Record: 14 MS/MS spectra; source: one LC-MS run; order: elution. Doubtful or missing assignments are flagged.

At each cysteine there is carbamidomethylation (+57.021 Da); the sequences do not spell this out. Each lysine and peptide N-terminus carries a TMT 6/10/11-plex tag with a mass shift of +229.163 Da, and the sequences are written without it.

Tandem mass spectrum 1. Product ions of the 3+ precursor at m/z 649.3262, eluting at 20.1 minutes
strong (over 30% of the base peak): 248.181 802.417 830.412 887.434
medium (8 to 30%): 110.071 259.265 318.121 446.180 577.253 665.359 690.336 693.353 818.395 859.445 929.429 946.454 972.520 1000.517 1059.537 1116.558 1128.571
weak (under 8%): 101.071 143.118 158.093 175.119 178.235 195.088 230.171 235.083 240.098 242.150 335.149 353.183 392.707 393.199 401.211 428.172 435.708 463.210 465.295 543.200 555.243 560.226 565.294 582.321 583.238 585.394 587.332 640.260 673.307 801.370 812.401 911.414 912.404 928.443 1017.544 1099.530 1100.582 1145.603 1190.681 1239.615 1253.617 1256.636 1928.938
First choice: HNTQ(-nh3)HGLQQLNQCR [0.65] / HN(-nh3)TQHGLQQLNQCR [0.05]
Neutral mass: 1944.957 Da
Assigned peaks (first sequence):
802.42 → a5
887.43 → b6
830.41 → b5
946.45 → y7
1116.56 → y9
972.52 → a7
818.40 → y6
1128.57 → b8
693.35 → b4
690.34 → y5
1000.52 → b7
665.36 → a4
577.25 → y4
929.43 → y7-NH3
110.07 → imm(H)
1059.54 → y8
318.12 → y2-NH3
446.18 → y3-NH3
1256.64 → b9
1099.53 → y9-NH3
801.37 → y6-NH3
175.12 → y1
560.23 → y4-NH3
335.15 → y2
582.32 → b3
812.40 → b5-H2O
463.21 → y3
1239.62 → b9-NH3
1100.58 → a8
230.17 → cleaved tag
1253.62 → y10
101.07 → imm(Q)
435.71 → b6-NH3++
158.09 → y1-NH3
565.29 → b3-NH3
242.15 → internal LQ
673.31 → y5-NH3
195.09 → internal HG

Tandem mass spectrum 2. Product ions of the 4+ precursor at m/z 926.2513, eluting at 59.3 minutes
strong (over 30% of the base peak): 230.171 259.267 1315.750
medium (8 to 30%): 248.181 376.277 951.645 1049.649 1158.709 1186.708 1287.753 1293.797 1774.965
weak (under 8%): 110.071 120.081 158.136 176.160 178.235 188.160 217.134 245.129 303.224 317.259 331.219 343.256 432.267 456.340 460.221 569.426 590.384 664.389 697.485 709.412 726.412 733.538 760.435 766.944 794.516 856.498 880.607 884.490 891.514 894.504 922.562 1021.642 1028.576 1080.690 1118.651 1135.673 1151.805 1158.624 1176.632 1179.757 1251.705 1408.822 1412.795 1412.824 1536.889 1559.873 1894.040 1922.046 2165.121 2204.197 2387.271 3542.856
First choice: TTPYKHEPFTNFQDQN(deam)NVEAFKK isolated at M+1 [0.90]
Molecular formula: C158[13C]16H262N36[15N]4O48
Bond coverage: 18 of 22
Neutral mass: 3700.976 Da (M+1 peak)
Assigned peaks:
1315.75 → b7
230.17 → cleaved tag
1293.80 → y7
1186.71 → b6
951.65 → y4
1287.75 → a7
1049.65 → b5
1158.71 → a6
1774.97 → b11
376.28 → y1
1408.82 → y8
2165.12 → b14
432.27 → b2
331.22 → b1
1536.89 → y9
1080.69 → y5
733.54 → y2
1559.87 → b9
1922.05 → b12
110.07 → imm(H)
884.49 → internal PYKHE
1894.04 → a12
880.61 → y3
1179.76 → y6
120.08 → imm(F)
760.44 → y9-NH3++
303.22 → a1
590.38 → y6++
1412.80 → b8
460.22 → internal PFTN

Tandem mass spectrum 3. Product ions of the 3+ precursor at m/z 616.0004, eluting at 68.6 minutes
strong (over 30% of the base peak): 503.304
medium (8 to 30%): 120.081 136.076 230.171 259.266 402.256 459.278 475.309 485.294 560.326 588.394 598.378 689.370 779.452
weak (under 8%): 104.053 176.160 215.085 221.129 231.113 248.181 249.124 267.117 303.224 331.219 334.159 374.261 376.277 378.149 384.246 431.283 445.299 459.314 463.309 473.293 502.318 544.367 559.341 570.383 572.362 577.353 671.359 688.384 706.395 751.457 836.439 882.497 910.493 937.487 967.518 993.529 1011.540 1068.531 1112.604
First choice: not identified
Neutral mass: 1844.979 Da

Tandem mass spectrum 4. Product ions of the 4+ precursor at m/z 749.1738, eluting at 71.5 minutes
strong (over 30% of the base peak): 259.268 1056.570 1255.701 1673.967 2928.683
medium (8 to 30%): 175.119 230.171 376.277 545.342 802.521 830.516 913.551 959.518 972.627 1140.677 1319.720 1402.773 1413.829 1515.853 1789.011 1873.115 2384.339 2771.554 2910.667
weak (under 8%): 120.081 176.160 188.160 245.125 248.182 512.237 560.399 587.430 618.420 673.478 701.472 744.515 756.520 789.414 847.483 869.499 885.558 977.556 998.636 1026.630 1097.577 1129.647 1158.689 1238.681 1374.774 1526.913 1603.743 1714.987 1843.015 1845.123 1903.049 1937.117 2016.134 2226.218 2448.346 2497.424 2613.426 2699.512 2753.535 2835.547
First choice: KNEM(ox)INN(deam)FIKPGLEDLAVSR isolated at M+1 [0.90]
Molecular formula: C124[13C]12H225N30[15N]3O39S
Bond coverage: 13 of 19
Neutral mass: 2992.666 Da (M+1 peak)
Assigned peaks:
1056.57 → y10
1255.70 → b7-CH4SO
230.17 → cleaved tag
830.52 → b3
545.34 → y5
2384.34 → b15-CH4SO
802.52 → a3
1140.68 → b6-CH4SO
1873.12 → b10-CH4SO
913.55 → b4-CH4SO
1402.77 → b8-CH4SO
1789.01 → y14
1413.83 → y11
1515.85 → b9-CH4SO
175.12 → y1
959.52 → y9
1026.63 → b5-CH4SO
618.42 → internal FIK
1903.05 → y15
2448.35 → b15
673.48 → a2
1937.12 → b10
1526.91 → y12
977.56 → b4
512.24 → internal PGLED
587.43 → b1
2497.42 → b16-CH4SO
789.41 → y7
2016.13 → y16
245.13 → y2-NH3
120.08 → imm(F)
701.47 → b2

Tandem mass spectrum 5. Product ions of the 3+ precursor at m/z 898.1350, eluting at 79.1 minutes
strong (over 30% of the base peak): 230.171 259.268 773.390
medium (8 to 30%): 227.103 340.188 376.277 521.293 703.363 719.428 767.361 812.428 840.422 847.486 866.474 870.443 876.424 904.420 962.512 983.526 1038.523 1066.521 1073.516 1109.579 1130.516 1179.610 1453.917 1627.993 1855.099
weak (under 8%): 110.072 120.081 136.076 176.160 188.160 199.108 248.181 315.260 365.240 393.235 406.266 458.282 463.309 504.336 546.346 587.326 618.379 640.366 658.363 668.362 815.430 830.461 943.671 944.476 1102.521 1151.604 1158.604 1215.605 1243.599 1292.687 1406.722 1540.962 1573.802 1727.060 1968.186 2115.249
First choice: M(ox)FQDHPELLNIFN(deam)QTNQK [0.98]
Molecular formula: C114[13C]8H188N28[15N]2O36S
Bond coverage: 12 of 17
Neutral mass: 2691.383 Da
Assigned peaks:
230.17 → cleaved tag
703.36 → b4-CH4SO
840.42 → b5-CH4SO
1066.52 → b7-CH4SO
1130.52 → b7
904.42 → b5
376.28 → y1
876.42 → a5
847.49 → y5
962.51 → y6
767.36 → b4
340.19 → internal PEL
719.43 → y4
1179.61 → b8-CH4SO
1109.58 → y7
1243.60 → b8
110.07 → imm(H)
1102.52 → a7
618.38 → y3
120.08 → imm(F)
1406.72 → b10-CH4SO
1158.60 → y17++
504.34 → y2
1292.69 → b9-CH4SO
830.46 → y5-NH3
1215.61 → a8

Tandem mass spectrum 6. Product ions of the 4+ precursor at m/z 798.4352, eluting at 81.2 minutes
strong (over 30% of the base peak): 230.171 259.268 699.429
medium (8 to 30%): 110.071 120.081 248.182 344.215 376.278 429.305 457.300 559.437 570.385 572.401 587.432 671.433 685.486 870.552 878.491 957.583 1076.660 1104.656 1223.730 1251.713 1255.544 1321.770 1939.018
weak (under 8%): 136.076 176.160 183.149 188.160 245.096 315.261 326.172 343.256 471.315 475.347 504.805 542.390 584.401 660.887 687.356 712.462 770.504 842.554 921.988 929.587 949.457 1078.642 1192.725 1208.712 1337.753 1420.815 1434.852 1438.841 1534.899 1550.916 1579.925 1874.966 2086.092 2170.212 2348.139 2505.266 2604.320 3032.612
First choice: KPGESFFPTSTTDEATLTDIPVK and a sodium ion in place of a proton (+21.982 Da), position not fixed by the fragments [0.90]
Neutral mass: 3189.712 Da
Assigned peaks:
230.17 → cleaved tag
1076.66 → a6
376.28 → y1
572.40 → y3
1104.66 → b6
1251.71 → b7
957.58 → b5
587.43 → b1
1223.73 → a7
120.08 → imm(F)
870.55 → b4
559.44 → a1
685.49 → y4
1337.75 → y10
929.59 → a5
1208.71 → y9
2604.32 → y22
842.55 → a4
475.35 → y2
921.99 → y15++

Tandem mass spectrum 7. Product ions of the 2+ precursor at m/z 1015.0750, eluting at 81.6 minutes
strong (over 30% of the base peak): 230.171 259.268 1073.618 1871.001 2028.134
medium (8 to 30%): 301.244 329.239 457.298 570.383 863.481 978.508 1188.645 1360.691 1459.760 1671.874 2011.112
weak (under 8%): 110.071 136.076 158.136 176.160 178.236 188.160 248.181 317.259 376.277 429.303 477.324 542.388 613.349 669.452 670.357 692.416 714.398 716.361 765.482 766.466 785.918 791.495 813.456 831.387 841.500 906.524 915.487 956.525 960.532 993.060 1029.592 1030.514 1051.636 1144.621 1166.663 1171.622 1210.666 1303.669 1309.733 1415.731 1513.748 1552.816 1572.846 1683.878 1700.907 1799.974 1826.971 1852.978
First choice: no confident match
Neutral mass: 2028.135 Da

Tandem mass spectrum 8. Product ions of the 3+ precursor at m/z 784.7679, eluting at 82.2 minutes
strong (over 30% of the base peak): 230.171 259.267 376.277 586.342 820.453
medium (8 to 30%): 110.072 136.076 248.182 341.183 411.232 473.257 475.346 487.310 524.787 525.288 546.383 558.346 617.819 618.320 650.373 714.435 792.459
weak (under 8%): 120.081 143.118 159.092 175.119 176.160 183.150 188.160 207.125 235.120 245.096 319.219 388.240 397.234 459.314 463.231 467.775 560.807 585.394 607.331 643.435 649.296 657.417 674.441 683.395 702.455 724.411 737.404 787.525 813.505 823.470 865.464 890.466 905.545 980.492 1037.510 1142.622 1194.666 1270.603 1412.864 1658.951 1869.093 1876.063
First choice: ASVYSQN(deam)GYSYLIQAVK isolated at M+2 [0.90]
Molecular formula: C102[13C]8H170N22[15N]2O32
Bond coverage: 12 of 16
Neutral mass: 2351.282 Da (M+2 peak)
Assigned peaks:
230.17 → cleaved tag
376.28 → y1
136.08 → imm(Y)
650.37 → b4
546.38 → y3
475.35 → y2
487.31 → b3
674.44 → y4
1037.51 → b8
865.46 → b6
787.53 → y5
737.40 → b5
980.49 → b7
657.42 → y4-NH3
388.24 → b2
459.31 → a3

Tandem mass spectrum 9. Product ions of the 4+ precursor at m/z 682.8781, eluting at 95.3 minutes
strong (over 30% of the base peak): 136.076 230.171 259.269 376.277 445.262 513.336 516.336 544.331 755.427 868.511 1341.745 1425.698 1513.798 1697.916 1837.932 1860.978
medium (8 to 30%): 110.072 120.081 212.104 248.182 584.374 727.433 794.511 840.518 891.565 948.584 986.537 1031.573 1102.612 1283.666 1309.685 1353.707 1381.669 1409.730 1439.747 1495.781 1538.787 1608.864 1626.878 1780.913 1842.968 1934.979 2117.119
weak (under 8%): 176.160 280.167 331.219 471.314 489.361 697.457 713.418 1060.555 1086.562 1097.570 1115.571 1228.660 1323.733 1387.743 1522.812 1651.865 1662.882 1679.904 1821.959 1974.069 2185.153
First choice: TNVPNIYAIGDIIEGPPLAHK plus a potassium ion in place of a proton (+37.956 Da), site not determined [0.90]
Neutral mass: 2727.483 Da
Assigned peaks:
755.43 → b5
544.33 → b3
376.28 → y1
513.34 → y2
868.51 → b6
1697.92 → y14
1860.98 → y15
1837.93 → b15
1513.80 → y12
230.17 → cleaved tag
445.26 → b2
136.08 → imm(Y)
516.34 → a3
1341.75 → y10
1626.88 → y13
584.37 → y3
794.51 → y5
212.10 → internal PN
1934.98 → b16
1780.91 → b14
840.52 → a6
1031.57 → b7
891.57 → y6
948.58 → y7
110.07 → imm(H)
1439.75 → y11-NH3
1842.97 → y15-H2O
1495.78 → y12-H2O
1608.86 → y13-H2O
1102.61 → b8
727.43 → a5
697.46 → y4
1974.07 → y16
1323.73 → y10-H2O
1228.66 → y9
1679.90 → y14-H2O
1115.57 → y8
1387.74 → b11
1097.57 → y8-H2O
2185.15 → y18
331.22 → b1

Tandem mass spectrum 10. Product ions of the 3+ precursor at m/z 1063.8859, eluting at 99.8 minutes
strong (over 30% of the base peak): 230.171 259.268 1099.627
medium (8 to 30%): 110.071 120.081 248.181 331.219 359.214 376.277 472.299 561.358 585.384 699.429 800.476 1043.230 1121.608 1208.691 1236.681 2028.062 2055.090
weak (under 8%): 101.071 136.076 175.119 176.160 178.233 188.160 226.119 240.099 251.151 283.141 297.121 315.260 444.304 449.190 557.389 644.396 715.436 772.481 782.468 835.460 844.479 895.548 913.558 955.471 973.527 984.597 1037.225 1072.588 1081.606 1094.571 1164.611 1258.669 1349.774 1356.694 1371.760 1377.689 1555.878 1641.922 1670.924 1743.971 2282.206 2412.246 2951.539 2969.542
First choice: ELLNTLADHLLANTPADVEEAM(ox)GQK, carrying a sodium ion in place of a proton (+21.982 Da) at an undetermined site [0.90]
Neutral mass: 3188.636 Da
Assigned peaks:
230.17 → cleaved tag
359.21 → b1
110.07 → imm(H)
376.28 → y1
472.30 → b2
585.38 → b3
800.48 → b5
699.43 → b4
561.36 → y3
331.22 → a1
1121.61 → b8
1072.59 → y8-CH4SO
913.56 → b6
715.44 → y5-CH4SO
984.60 → b7
644.40 → y4-CH4SO
444.30 → a2
2282.21 → b19
844.48 → y6-CH4SO
1258.67 → b9
1371.76 → b10
835.46 → b13++
1555.88 → b12
782.47 → b5-H2O
895.55 → b6-H2O
101.07 → imm(Q)
772.48 → a5
973.53 → y7-CH4SO
557.39 → a3

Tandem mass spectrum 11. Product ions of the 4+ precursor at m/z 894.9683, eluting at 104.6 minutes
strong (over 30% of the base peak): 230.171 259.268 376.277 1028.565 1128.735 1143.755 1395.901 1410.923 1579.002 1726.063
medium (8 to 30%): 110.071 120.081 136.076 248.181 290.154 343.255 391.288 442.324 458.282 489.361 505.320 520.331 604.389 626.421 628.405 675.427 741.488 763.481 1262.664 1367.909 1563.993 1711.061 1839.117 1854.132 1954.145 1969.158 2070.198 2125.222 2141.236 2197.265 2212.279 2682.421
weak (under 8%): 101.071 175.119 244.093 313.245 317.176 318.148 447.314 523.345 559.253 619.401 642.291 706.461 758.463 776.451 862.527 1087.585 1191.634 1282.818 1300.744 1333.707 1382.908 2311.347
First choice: LVWLGDDYAALN(deam)TNEDGVVYFNIHHIK isolated at M+1 [0.35] / LVWLGDDYAALNTN(deam)EDGVVYFNIHHIK isolated at M+1 [0.35] / LVWLGDDYAALN(deam)TN(deam)EDGVVYFNIHHIK [0.15]
Neutral mass: 3575.844 Da (M+1 peak)
Assigned peaks (first sequence):
230.17 → cleaved tag
376.28 → y1
1028.57 → b7
136.08 → imm(Y)
120.08 → imm(F)
489.36 → y2
626.42 → y3
628.41 → b3
741.49 → b4
442.32 → b2
763.48 → y4
1262.66 → b9
110.07 → imm(H)
343.26 → b1
1300.74 → y8
1191.63 → b8
1333.71 → b10

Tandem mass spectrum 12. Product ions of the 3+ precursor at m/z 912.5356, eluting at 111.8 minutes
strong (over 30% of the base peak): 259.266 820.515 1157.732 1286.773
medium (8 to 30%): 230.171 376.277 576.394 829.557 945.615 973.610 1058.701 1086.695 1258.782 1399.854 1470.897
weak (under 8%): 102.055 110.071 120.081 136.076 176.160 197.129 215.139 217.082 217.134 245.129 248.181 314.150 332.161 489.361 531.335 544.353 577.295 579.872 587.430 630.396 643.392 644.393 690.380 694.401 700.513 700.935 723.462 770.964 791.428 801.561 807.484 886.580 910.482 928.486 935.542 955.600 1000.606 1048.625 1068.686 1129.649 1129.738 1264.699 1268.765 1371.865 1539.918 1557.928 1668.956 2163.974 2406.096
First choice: KLEGSLAEIASEIDPFSIK isolated at M+1 [0.99]
Molecular formula: C116[13C]12H211N24[15N]3O37
Bond coverage: 18 of 18
Neutral mass: 2734.585 Da (M+1 peak)
Assigned peaks:
1286.77 → b8
1157.73 → b7
820.52 → y5
1086.70 → b6
973.61 → b5
376.28 → y1
1399.85 → b9
1058.70 → a6
1258.78 → a8
576.39 → y3
230.17 → cleaved tag
1470.90 → b10
945.62 → a5
829.56 → b3
489.36 → y2
723.46 → y4
935.54 → y6
1539.92 → b11-H2O
886.58 → b4
587.43 → b1
120.08 → imm(F)
217.13 → internal PF-CO
955.60 → b5-H2O
1129.74 → a7
1557.93 → b11
1371.87 → a9
700.51 → b2
1048.63 → y7
1668.96 → b12-H2O
1068.69 → b6-H2O
314.15 → internal PFS-H2O
217.08 → internal SE
1268.77 → b8-H2O
332.16 → internal PFS
801.56 → a3
102.06 → imm(E)
1264.70 → y9
245.13 → internal PF

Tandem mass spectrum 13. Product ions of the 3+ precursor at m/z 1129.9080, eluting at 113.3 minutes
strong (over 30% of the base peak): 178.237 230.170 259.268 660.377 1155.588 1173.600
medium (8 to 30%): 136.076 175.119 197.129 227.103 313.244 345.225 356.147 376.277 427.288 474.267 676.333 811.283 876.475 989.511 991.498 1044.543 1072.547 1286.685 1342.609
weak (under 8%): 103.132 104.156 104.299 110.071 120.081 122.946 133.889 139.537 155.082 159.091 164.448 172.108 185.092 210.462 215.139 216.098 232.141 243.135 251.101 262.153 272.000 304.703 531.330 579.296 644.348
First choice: SITESQNTTLMMIITNLENQAFSDELGR isolated at M+2 [0.85]
Molecular formula: C140[13C]4H238N37[15N]O51S2
Bond coverage: 8 of 27
Neutral mass: 3386.702 Da (M+2 peak)
Assigned peaks:
230.17 → cleaved tag
1173.60 → b9-H2O
660.38 → b4
1072.55 → b8-H2O
1286.69 → b10-H2O
474.27 → y4
175.12 → y1
989.51 → b7
676.33 → y6
345.23 → y3
232.14 → y2
120.08 → imm(F)
531.33 → b3

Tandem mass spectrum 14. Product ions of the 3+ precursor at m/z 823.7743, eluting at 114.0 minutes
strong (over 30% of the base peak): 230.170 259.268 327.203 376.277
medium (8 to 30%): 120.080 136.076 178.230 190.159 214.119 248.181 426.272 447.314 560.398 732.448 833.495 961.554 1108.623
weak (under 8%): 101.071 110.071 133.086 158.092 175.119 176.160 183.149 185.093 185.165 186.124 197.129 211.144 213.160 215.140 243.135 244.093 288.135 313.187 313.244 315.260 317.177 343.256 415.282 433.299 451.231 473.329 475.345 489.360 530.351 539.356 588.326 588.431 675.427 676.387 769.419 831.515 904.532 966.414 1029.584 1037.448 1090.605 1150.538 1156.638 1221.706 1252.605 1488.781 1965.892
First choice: VMEN(deam)M(ox)DAIIEFVDQLVK [0.35] / VM(ox)EN(deam)MDAIIEFVDQLVK [0.30]
Neutral mass: 2468.301 Da
Assigned peaks (first sequence):
376.28 → y1
230.17 → cleaved tag
120.08 → imm(F)
475.35 → y2
1150.54 → b8
1037.45 → b7
831.52 → y5
101.07 → imm(Q)
588.43 → y3
966.41 → b6

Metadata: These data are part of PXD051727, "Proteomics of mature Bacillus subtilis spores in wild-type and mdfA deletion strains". The biological source of the sample is Bacillus subtilis PY79. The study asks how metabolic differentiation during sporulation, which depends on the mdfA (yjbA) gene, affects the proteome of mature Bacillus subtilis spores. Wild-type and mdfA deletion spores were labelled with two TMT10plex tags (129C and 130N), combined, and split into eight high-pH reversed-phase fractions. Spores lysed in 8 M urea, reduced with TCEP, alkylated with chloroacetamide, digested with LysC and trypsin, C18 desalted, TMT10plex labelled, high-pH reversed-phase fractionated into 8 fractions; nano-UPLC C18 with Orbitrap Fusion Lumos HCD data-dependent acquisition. The sample: strain: PY79; material: mature spores; extract: high pH reversed-phase peptide fraction; fraction: 5. Digestion enzyme: trypsin.